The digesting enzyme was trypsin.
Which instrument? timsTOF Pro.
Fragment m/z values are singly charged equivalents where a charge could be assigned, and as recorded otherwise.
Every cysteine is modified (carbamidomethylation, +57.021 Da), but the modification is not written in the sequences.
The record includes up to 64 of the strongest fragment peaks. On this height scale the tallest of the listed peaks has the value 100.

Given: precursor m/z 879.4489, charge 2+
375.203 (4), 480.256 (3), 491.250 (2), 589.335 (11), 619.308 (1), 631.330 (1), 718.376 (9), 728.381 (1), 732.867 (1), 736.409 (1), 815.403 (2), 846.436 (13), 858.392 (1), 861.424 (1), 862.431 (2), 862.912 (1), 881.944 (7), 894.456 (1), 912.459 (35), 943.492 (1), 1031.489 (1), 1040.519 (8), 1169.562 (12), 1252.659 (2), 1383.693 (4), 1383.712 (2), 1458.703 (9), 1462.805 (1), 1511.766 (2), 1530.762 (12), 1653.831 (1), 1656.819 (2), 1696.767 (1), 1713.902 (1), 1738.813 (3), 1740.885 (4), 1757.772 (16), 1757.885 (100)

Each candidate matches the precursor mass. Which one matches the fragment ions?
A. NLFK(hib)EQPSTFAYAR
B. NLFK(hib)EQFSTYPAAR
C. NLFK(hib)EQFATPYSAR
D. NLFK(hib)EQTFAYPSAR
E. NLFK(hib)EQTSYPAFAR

Candidate A: NLFK(hib)EQPSTFAYAR. b and y ions matched: 13 for A, 9 for B, 9 for C, 9 for D and 9 for E.

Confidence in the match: 0.90
What each peak is: 375.203 = b3 | 480.256 = y4 | 491.250 = internal FK(hib)E | 589.335 = b4 | 619.308 = internal FK(hib)EQ | 718.376 = b5 | 728.381 = y6 | 815.403 = y7 | 846.436 = b6 | 894.456 = y8-H2O | 912.459 = y8 | 943.492 = b7 | 1040.519 = y9 | 1169.562 = y10 | 1383.693 = y11 | 1530.762 = y12 | 1757.885 = precursor